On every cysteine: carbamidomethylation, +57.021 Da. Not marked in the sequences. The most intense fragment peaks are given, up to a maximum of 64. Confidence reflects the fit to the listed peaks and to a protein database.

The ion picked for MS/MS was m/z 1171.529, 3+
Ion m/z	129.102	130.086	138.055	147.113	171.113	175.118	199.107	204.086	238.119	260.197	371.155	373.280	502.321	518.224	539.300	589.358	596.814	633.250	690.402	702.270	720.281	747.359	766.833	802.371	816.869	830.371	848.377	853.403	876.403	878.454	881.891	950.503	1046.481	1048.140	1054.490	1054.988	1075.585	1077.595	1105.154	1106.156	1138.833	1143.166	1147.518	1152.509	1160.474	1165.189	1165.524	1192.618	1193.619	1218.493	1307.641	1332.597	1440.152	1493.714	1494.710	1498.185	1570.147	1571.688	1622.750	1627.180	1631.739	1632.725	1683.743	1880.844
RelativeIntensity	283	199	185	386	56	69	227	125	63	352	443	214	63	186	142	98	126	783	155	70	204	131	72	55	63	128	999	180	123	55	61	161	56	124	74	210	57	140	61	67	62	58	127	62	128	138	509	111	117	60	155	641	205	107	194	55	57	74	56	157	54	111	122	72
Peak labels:
y1 +K 147.113
y2 +L 260.197
y3 +L 373.280
y4 +E 502.321
y5 +S 589.358
y6 +T 690.402
y9 +KCV 1077.595
y9++ 539.300
y10 +D 1192.618
y10++ 596.814
y11 +D 1307.641
y13 +GE 1493.714
y13++ 747.359
y14 +E 1622.750
y15++ +E 876.403
y16 +E 1880.844
y18++ +QV 1054.490
y20++ +AD 1147.518
y23++ +PSW 1332.597
y25++ +SK 1440.152
y29+++ 1105.154
y30+++ +T 1138.833
b2 +PT 199.107
b4 +GD 371.155
b5 +F 518.224
b6 +D 633.250
b7 +S 720.281
b8 +K 848.377
b14++ 766.833
b15 +V 1631.739
b21++ 1160.474
b28++ 1570.147
y1-H2O 129.102
y1-NH3 130.086
b3-H2O 238.119
b7-H2O 702.270
b8-H2O 830.371
a2 171.113
precursor-H2O+++ 1165.189
precursor-NH3+++ 1165.524
y18++ M+1 1054.988
y10 M+1 1193.619
y13 M+1 1494.710
Putative peptide: PTGDFDSKPSWADQVEEEGEDDKCVTSELLK with an M+1 precursor
Confidence in the match: probable, 90%
Mods: only the fixed ones
Elemental formula: C149H227N37O59S
Calculated monoisotopic mass: 3510.5621 Da
Bond coverage: 23 of 30
Protein: Eukaryotic translation initiation factor 3 subunit G (EIF3G, O75821)
Protein's organism: Homo sapiens
Observed mass: 3511.565 Da (M+1 peak)
Residues whose order the peaks leave open: G3-D4, P9-W11, A12-D13, G19-E20, K23-V25

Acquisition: This sample is of Homo sapiens origin. Sample conditions: method: strong cation exchange fractionation; extract: strong cation exchange peptide fraction; fraction: SCX fraction 4. The peptides result from digestion with trypsin. MS/MS fragmentation: HCD.